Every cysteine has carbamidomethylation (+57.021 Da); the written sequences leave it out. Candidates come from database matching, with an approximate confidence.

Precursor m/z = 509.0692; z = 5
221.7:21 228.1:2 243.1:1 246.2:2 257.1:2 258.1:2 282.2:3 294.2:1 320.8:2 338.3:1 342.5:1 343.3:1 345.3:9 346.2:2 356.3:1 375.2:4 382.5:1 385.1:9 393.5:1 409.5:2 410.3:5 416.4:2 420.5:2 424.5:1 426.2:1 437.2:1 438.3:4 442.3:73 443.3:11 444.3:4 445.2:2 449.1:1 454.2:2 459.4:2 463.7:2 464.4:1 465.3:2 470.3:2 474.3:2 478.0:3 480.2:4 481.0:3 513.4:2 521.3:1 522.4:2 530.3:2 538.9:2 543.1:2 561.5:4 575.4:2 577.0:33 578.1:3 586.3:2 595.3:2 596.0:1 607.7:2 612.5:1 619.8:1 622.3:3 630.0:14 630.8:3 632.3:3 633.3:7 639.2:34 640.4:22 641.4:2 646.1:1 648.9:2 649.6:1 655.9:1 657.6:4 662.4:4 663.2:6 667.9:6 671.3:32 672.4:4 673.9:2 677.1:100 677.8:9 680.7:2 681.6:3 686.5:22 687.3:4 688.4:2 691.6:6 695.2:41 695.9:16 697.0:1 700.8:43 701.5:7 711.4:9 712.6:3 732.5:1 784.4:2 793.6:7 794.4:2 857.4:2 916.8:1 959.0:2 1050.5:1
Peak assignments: 221.7: y4++; 246.2: y2; 345.3: y3; 385.1: y11+++; 442.3: y4; 443.3: y4 isotope; 577.0: y11++; 630.0: b11-H2O++; 639.2: b11++; 677.1: y13++; 686.5: b12-H2O++; 695.2: b12++; 700.8: b19+++; 793.6: b14++; 857.4: b15++
Candidates: {"QEDM[+15.9949]KGHFSISIPVKSDIAPVAR": 0.98}
Modifications: oxidation on M4; Calculated monoisotopic mass: 2540.3057 Da; Error: +1.5 ppm; Backbone bonds with an ion: 8 of 22; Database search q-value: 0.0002; Protein match: Alpha-2-macroglobulin (A2M, P01023); Protein positions: 517-539; Taxon: Homo sapiens; Residues whose order the peaks leave open: Q1-I10, P13-V14, S16-A19, A22-R23

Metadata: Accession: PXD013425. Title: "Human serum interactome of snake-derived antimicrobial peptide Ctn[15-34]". Derived from Homo sapiens. Cleaved with trypsin. Acquisition: CID on LTQ Orbitrap Velos. Low-resolution MS/MS; allow 0.5 m/z on fragment masses.